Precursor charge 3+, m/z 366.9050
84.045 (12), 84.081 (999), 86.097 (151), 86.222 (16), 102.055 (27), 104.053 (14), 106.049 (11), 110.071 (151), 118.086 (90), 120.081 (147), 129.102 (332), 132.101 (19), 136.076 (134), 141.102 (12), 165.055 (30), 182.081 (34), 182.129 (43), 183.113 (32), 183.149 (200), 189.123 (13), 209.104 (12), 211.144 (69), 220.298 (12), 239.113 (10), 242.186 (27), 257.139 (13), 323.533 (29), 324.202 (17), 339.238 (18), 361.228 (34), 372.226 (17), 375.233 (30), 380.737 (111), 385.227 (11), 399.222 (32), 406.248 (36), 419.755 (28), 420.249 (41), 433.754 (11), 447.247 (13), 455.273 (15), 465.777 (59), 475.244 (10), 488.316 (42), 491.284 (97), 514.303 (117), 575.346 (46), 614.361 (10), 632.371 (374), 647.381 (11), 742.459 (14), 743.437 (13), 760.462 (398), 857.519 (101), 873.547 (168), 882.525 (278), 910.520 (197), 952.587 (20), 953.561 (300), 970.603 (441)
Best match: KPLKGSLRSL
Reliability: 0.99
Close rivals: none
Calculated monoisotopic mass: 1097.6921 Da
Precursor error: +1.0 ppm
Bond coverage: 8 of 9
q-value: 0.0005
Protein: Neural cell adhesion molecule L1-like protein (CHL1, O00533)
Species: Homo sapiens
Stretches of unproven order: R8-S9
Marked peaks: imm(K-NH3) = 84.08; y9 = 970.60; y7 = 760.46; y6 = 632.37; y9-NH3 = 953.56; y8 = 873.55; imm(L/I) = 86.10; y7++ = 380.74; y5 = 575.35; y4 = 488.32; precursor-NH3+++ = 361.23; y3 = 375.23; y9-H2O = 952.59; y1 = 132.10; b3 = 339.24; y7-NH3++ = 372.23; y9+++ = 324.20; y7-H2O = 742.46; y7-NH3 = 743.44; y6-H2O = 614.36

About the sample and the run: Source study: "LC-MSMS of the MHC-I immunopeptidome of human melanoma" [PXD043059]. The biological source of the sample is Homo sapiens. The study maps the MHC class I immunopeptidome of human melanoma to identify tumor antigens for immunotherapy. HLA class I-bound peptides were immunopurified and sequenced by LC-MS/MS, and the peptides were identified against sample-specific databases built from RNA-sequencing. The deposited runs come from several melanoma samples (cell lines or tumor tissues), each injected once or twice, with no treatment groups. The peptides were measured without protease digestion. MS/MS acquired on orbitrap.